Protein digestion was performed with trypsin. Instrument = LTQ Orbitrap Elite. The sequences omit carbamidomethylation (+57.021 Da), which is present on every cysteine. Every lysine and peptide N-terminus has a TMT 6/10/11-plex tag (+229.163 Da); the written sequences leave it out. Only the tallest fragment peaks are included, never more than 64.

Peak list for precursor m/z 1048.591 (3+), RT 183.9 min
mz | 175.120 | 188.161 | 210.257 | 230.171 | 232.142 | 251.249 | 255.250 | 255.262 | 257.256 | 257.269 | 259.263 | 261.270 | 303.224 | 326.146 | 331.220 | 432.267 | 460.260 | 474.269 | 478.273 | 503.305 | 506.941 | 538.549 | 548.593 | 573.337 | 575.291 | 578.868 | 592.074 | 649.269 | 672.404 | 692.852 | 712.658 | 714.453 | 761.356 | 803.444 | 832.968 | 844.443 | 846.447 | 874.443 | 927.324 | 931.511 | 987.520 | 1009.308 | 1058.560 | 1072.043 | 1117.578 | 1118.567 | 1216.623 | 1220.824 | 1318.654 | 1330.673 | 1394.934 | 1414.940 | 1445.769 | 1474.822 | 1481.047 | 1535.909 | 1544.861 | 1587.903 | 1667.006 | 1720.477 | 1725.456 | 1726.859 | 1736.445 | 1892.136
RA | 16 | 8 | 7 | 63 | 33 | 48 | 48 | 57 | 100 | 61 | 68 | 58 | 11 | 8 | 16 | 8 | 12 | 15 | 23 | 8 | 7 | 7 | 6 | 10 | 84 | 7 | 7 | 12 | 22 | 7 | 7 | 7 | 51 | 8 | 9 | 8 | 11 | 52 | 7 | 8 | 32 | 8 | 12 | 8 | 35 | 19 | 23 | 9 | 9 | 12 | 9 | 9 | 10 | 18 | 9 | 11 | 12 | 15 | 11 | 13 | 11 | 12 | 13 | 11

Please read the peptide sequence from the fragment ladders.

The precursor at m/z 1048.591, charge 3+, has a neutral mass of 3142.751 Da.

The y ladder begins at 19.018 (water plus a proton) and is read from the C-terminus:
y1 175.120: +156.102 = R
y2 232.142: +57.022 = G
y4 474.269: +242.127 = perhaps E + L/I (order unknown)
y5 573.337: +99.068 = V
y6 672.404: +99.067 = V
y7 803.444: +131.040 = M
y8 931.511: +128.067 = Q
y 1117.578: +186.067 = perhaps W, or A + D, or E + G (order unknown)
y 1474.822: +357.244 = K(+229.16)
y 1587.903: +113.081 = L/I
Mass difference, last y ion to MH+: 1555.86 = residues left unassigned

b ions in order from the N-terminus, measured from a proton (1.007):
b1 331.220: +330.213 = T with the terminal +229.16
b2 460.260: +129.040 = E
b3 575.291: +115.031 = maybe D
b 761.356: +186.065 = perhaps W, or A + D, or E + G (order unknown)
b 874.443: +113.087 = L/I
b 987.520: +113.077 = L/I
b 1058.560: +71.040 = A
b 1216.623: +158.063 = perhaps A + S, or G + T (order unknown)
b 1330.673: +114.050 = N

b 1330.673 plus y 1587.903 differs from the neutral mass plus two protons by 226.19 = residues left unassigned

Sequence with mass gaps: TE<115.031><186.065>LLA<158.063>N<226.19>LK<186.067>QMVV<242.127>GR. Each L may be isoleucine.

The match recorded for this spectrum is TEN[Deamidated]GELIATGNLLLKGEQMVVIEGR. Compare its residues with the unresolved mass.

115.031 Da is N[Deamidated], whose residues add up to 115.027.
186.065 Da is GE, whose residues add up to 186.064.
158.063 Da is TG, whose residues add up to 158.069.
226.19 Da is LL, whose residues add up to 226.168.
186.067 Da is GE, whose residues add up to 186.064.
242.127 Da is IE, whose residues add up to 242.127.
Its calculated mass is 3142.731 Da, and the precursor gives 3142.751.

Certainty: 0.99
Assigned peaks: y1 = 175.120, intact tag = 230.171, y2 = 232.142, a1 = 303.224, b1 = 331.220, a2 = 432.267, b2 = 460.260, y4 = 474.269, y5 = 573.337, b3 = 575.291, y6 = 672.404, b5 = 761.356, y7 = 803.444, a6 = 846.447, b6 = 874.443, y8 = 931.511, b7 = 987.520, b8 = 1058.560, y10 = 1117.578, b10 = 1216.623, b11 = 1330.673, y11 = 1474.822, y12 = 1587.903